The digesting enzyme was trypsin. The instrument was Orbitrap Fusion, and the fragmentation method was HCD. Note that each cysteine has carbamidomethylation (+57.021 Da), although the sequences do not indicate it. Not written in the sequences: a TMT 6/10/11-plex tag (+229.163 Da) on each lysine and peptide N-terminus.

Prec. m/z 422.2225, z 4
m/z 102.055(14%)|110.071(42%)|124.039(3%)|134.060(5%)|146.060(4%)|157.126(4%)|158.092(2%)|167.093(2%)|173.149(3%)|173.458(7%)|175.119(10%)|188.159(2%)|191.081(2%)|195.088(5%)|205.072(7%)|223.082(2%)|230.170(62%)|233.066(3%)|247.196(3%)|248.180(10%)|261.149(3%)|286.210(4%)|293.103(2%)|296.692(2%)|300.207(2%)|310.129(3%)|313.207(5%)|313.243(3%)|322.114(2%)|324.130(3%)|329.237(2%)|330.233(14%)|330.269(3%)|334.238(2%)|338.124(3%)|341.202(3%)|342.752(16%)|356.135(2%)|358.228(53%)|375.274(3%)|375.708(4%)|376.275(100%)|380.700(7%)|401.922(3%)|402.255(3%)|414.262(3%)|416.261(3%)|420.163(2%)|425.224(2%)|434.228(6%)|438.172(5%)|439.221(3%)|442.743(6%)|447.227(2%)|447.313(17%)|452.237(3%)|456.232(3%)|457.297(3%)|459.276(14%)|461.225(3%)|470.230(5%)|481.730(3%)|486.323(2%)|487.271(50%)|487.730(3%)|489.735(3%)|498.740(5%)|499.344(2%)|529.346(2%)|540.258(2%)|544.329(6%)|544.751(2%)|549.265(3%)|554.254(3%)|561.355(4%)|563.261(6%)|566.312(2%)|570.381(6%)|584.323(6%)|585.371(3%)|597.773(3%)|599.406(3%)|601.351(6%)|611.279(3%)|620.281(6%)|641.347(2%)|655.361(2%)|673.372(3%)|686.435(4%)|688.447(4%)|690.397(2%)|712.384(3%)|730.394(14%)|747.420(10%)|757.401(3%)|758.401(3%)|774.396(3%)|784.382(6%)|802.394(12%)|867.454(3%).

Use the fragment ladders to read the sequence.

Since the precursor at m/z 422.2225 has charge 4+, its neutral mass is 1684.861 Da.

y series from the C-terminal end, starting value H2O + H+ (19.018):
y1 376.275: +357.257 = K(+229.16)
y2 447.313: +71.038 = A
y3 561.355: +114.042 = N
y4 690.397: +129.042 = E
y5 747.420: +57.023 = G
From: last y ion; to: whole peptide (MH+); difference: 938.45 = a gap, left open

b ladder as read from the N-terminus, with a proton (1.007) as the base:
b1 358.228: +357.221 = Q with the terminal +229.16
b2 487.271: +129.043 = E
b3 584.323: +97.052 = P
b? 802.394: +218.071 = a mass that would fit A + M(+15.99), or M + S

Given the precursor mass, the b ion at 802.394 and the y ion at 747.420 break bonds that are 137.06 apart: H

Result: QEP<218.071>HGENAK, incomplete where a mass is shown.

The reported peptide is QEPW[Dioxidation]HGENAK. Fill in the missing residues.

W[Dioxidation] weighs 218.069, for the gap of 218.071.
Its calculated mass is 1684.857 Da, and the precursor gives 1684.861.

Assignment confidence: highly likely
Interpreted peaks:
imm. E	102.055
imm. H	110.071
internal HG-CO	167.093
internal HG	195.088
cleaved tag	230.170
internal HGE	324.130
a1	330.233
internal W[Dioxidation]H	356.135
b1	358.228
y1	376.275
y6-NH3 2+	434.228
internal HGEN	438.172
y6 2+	442.743
y2	447.313
a2	459.276
b5-H2O 2+	461.225
b5 2+	470.230
b2	487.271
b6-H2O 2+	489.735
b6 2+	498.740
y3-NH3	544.329
b7-H2O 2+	554.254
y3	561.355
b7 2+	563.261
b3-H2O	566.312
b3	584.323
b8-H2O 2+	611.279
b8 2+	620.281
y4-NH3	673.372
y4	690.397
y5-NH3	730.394
y5	747.420
a4	774.396
b4-H2O	784.382
b4	802.394
y6-NH3	867.454